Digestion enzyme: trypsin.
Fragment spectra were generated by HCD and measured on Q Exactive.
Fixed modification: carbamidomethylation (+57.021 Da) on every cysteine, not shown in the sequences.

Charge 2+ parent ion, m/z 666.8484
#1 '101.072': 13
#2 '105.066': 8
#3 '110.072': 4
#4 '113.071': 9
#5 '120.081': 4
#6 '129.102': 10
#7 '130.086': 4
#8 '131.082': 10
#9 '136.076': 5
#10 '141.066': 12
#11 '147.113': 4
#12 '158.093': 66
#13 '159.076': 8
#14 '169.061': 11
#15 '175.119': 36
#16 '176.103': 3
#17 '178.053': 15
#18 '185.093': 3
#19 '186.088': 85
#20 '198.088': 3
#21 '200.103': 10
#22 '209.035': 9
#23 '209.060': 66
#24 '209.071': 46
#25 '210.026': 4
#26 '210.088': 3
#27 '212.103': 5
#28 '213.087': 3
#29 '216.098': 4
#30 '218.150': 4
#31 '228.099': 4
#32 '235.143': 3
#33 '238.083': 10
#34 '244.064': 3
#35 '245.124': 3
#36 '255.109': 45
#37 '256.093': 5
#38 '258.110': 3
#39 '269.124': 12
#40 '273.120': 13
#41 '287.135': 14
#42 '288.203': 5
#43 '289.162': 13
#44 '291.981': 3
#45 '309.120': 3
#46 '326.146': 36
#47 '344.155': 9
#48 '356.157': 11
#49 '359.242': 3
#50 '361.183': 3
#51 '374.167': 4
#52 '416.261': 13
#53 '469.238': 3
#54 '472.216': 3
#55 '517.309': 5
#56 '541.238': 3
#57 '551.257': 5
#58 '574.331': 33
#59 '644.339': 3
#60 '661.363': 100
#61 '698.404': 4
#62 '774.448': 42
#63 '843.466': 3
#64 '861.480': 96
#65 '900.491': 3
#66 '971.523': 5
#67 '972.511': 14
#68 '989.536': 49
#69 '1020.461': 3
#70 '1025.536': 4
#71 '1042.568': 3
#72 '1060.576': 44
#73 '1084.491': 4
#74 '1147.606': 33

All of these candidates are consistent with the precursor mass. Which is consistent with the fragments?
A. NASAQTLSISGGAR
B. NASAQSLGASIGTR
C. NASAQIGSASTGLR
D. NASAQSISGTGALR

Choose D, NASAQSISGTGALR. Matched b and y ions stand at 9 for A, 11 for B, 10 for C and 16 for D.

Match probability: 0.99
Fragment annotation:
101.072 immonium Q
131.082 internal AS-28
141.066 internal AS-18
158.093 a2
159.076 internal AS
169.061 b2-17
175.119 y1
186.088 b2
198.088 internal QS-18
200.103 internal AQ
216.098 internal QS
245.124 a3
255.109 b3-18
256.093 b3-17
269.124 internal SAQ-18
273.120 b3
287.135 internal SAQ
288.203 y2
326.146 b4-18
344.155 b4
359.242 y3
374.167 internal SAQS
416.261 y4
472.216 b5
517.309 y5
541.238 b6-18
574.331 y6
644.339 y7-17
661.363 y7
774.448 y8
843.466 y9-18
861.480 y9
971.523 y10-18
972.511 y10-17
989.536 y10
1042.568 y11-18
1060.576 y11
1147.606 y12